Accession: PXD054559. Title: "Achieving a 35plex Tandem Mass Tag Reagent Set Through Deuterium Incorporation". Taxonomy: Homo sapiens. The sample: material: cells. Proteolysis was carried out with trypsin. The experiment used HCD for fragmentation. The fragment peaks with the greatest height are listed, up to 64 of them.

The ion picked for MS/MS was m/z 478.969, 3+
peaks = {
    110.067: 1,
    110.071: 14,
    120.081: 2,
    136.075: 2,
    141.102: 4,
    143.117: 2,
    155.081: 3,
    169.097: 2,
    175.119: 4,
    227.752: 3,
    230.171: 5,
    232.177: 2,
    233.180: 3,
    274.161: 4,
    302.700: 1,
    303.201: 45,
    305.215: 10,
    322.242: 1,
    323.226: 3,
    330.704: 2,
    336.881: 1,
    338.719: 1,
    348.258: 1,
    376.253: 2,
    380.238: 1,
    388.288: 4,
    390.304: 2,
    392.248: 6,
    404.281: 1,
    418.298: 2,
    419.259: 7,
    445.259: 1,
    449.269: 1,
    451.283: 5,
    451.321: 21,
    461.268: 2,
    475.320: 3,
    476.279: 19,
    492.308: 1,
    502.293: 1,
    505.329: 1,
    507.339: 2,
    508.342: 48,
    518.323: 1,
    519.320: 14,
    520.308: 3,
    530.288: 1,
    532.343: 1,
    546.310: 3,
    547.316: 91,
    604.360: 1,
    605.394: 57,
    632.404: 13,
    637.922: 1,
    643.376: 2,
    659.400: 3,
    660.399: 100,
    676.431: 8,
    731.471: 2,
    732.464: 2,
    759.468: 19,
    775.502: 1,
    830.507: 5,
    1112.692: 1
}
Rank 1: [TMTpro]-NGAIVAPGK[TMTpro]
Chance of being right: 99%
Modified residues: a TMTpro tag on the N-terminus and a TMTpro tag on K9 | Monoisotopic mass: 1433.8851 Da | Explained intensity: 82% | Cleavages seen: 8 of 8 | Protein: Trinucleotide repeat-containing gene 6B protein (TNRC6B, Q9UPQ9) | Residues: 1419-1427 | Protein's organism: Homo sapiens | Precursor neutral mass: 1433.885 Da
Marked peaks: 451.32 -> y1 +K[TMTpro] | 508.34 -> y2 +G | 605.39 -> y3 +P | 303.20 -> y3(2+) | 676.43 -> y4 +A | 338.72 -> y4(2+) | 775.50 -> y5 +V | 419.26 -> b1 +[TMTpro]-N | 476.28 -> b2 +G | 547.32 -> b3 +A | 660.40 -> b4 +I | 759.47 -> b5 +V | 830.51 -> b6 +A | 659.40 -> y4-17 | 530.29 -> b3-17 | 643.38 -> b4-17 | 519.32 -> a3 | 632.40 -> a4 | 731.47 -> a5 | 141.10 -> int AP-28 | 155.08 -> int PG | 169.10 -> int AP | 305.22 -> whole tag